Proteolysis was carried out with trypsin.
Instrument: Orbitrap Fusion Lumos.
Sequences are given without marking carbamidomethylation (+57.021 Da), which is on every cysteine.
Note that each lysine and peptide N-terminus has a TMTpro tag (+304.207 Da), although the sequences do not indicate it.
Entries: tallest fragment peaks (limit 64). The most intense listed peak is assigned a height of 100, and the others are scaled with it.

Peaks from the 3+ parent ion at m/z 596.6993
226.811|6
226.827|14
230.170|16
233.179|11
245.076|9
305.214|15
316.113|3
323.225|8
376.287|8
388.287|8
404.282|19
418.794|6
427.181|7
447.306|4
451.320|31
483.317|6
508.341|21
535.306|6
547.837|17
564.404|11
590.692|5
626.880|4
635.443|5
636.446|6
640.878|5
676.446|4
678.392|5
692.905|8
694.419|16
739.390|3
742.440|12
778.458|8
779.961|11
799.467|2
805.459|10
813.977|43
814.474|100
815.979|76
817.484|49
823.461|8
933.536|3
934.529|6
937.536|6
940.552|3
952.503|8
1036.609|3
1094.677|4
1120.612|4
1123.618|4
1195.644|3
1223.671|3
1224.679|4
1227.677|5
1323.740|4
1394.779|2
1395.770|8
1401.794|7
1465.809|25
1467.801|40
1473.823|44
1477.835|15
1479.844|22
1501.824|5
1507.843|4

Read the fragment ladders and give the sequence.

Precursor record: m/z 596.6993 | charge 3+ | neutral mass 1787.076 Da.

y ladder, read from the C-terminal end, beginning with water plus a proton (19.018):
y1 451.320: +432.302 = K(+304.21)
y2 508.341: +57.021 = G
y3 694.419: +186.078 = W
y4 823.461: +129.042 = perhaps E
y5 952.503: +129.042 = E
MH+ minus the last y ion: 835.58 = a mass that would fit K(+304.21) + V, after taking off the terminal +304.21

Beginning at a proton (1.007), read the b ions from the N-terminus:
b1 404.282: +403.275 = V with the terminal +304.21
b? 1094.677: +690.395 = a gap, not read here
The gap from the last b ion to the whole peptide (MH+, less water) is 675.40, which corresponds to a gap, not read here

The complement of y 952.503 lies 432.31 from b 404.282: K(+304.21)

Partial sequence: VKE<129.042>WGK.

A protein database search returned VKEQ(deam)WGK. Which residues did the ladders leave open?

129.042: Q(deam), 129.043 by calculation
Total: 1787.076 Da calculated, 1787.076 Da from the precursor.

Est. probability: 99%
What each peak is:
451.320	y1
508.341	y2
404.282	b1
547.837	b4(2+)
694.419	y3
305.214	cleaved tag
376.287	a1
823.461	y4
692.905	y6(2+)
952.503	y5
483.317	b3(2+)
418.794	b2(2+)
640.878	b5(2+)
590.692	prec-H2O(3+)
1094.677	b4